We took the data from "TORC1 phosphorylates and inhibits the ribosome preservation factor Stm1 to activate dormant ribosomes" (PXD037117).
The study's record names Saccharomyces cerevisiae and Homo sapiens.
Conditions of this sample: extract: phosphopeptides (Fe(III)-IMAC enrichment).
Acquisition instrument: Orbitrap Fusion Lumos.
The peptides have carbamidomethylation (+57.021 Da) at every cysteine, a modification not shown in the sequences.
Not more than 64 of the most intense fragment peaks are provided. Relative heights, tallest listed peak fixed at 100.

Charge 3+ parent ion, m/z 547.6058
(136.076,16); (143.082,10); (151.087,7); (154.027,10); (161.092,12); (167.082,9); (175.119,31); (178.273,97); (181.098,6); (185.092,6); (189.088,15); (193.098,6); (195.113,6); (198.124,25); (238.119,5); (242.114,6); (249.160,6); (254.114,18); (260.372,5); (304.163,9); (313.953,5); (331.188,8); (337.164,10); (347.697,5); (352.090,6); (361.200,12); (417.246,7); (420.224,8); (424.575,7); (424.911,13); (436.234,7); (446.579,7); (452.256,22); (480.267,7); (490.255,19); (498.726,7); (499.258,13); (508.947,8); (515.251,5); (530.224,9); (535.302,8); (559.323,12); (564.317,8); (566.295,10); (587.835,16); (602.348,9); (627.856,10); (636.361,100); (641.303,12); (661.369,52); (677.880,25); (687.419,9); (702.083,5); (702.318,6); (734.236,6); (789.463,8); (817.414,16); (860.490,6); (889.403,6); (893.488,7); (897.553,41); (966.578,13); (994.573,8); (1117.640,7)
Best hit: STT[Phospho]PGGTGIKPFLER (confident)
Mods: phosphorylation on T3 | Molecular formula: C69H114N19O25P | Precursor mass error: -0.9 ppm | Matched intensity: 36% | Backbone bonds with an ion: 10 of 14 | Measured neutral mass: 1639.796 Da | Order not shown by the fragments: S1-T2, G6-I9
Assigned peaks: 161.092 = a2 | 175.119 = y1 | 189.088 = b2 | 304.163 = y2 | 331.188 = y5²⁺ | 352.090 = b3-H2O | 417.246 = y3 | 424.575 = y12³⁺ | 559.323 = y10²⁺ | 564.317 = y4 | 587.835 = y11²⁺ | 636.361 = y12²⁺ | 661.369 = y5 | 677.880 = y13-H3PO4²⁺ | 789.463 = y6 | 1117.640 = y10